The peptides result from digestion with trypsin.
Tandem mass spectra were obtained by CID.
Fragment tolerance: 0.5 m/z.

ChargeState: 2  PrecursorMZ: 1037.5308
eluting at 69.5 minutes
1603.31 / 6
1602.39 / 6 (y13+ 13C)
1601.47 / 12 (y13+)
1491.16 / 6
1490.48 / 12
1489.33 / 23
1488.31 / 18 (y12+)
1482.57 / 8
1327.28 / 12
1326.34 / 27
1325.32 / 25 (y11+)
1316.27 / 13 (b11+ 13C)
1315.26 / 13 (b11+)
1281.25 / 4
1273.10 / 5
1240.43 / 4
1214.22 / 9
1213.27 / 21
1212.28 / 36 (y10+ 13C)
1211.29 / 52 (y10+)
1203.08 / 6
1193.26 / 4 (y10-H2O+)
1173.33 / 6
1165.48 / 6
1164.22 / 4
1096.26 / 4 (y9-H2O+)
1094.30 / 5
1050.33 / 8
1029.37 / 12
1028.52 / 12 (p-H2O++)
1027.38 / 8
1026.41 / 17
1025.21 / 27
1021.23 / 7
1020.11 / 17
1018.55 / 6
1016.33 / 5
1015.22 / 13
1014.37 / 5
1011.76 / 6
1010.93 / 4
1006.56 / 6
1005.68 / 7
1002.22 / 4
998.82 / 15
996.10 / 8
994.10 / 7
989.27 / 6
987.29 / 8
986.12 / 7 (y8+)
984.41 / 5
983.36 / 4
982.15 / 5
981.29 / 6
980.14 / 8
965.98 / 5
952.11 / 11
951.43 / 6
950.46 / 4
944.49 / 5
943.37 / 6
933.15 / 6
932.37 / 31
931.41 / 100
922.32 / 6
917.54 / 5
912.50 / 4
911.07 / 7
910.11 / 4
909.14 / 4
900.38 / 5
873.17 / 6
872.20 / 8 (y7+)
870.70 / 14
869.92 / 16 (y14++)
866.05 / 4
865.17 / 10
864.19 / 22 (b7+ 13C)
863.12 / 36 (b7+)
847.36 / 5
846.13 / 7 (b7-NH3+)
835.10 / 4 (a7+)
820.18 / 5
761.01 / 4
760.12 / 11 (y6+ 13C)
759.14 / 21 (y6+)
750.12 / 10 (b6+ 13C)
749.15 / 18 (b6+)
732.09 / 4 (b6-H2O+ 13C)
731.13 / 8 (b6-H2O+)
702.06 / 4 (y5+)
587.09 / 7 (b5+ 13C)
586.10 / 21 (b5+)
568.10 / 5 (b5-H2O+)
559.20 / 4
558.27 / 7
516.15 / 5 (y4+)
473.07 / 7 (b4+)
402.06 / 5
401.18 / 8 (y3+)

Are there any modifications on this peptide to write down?
No modification to report.

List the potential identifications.
ATYHLYNPQNIGWDLLR
Est. probability: 99%
Next best: none

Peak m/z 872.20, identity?
m/z: 872.20 | Ion: y7+ | Description: the last 7 residues (IGWDLLR), charge 1+

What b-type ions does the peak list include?
b4, b5, b6, b7 and b11.